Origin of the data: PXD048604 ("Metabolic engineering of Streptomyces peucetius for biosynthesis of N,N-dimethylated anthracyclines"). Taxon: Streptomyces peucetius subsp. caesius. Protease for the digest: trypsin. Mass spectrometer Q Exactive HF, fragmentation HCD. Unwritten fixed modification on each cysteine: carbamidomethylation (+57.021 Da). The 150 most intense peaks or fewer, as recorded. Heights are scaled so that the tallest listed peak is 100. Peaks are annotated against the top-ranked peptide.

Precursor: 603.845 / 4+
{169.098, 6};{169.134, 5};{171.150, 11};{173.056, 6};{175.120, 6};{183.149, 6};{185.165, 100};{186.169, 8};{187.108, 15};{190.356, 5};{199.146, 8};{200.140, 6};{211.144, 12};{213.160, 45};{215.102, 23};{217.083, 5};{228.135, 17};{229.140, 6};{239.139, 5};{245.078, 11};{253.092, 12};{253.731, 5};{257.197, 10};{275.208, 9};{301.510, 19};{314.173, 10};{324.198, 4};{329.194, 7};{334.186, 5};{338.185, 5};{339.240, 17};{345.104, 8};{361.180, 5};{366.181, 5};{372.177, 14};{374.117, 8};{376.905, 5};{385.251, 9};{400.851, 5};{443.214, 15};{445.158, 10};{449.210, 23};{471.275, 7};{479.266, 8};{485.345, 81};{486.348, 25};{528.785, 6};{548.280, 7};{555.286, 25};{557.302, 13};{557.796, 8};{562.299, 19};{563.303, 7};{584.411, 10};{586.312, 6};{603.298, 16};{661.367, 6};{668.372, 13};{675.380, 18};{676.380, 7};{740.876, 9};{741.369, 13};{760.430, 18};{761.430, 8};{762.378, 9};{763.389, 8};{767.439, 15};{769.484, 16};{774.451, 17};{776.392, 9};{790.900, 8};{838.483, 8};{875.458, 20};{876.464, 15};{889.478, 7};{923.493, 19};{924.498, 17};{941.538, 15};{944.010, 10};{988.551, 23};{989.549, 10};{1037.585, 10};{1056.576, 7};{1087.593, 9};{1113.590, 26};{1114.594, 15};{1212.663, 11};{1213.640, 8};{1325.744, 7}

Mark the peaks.
275.208: y2
485.345: y4
584.411: y5
769.484: y7
385.251: y7^2
941.538: y9
471.275: y9^2
1056.576: y10
528.785: y10^2
1113.590: y11
557.302: y11^2
1212.663: y12
1325.744: y13
944.010: y18^2
213.160: b2
257.197: y2-18
185.165: a2
314.173: internal VVD
334.186: internal PVH
339.240: internal PLK
345.104: internal GN[Deamidated]GD
366.181: internal HDI
562.299: internal PVHDI
675.380: internal PVHDII
186.169: a2 13C
486.348: y4 13C
563.303: internal PVHDI 13C
676.380: internal PVHDII 13C
1114.594: y11 13C

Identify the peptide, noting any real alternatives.
IVVDVPVHDIIVGN[Deamidated]GDGQVPLKK
Reliability: 99%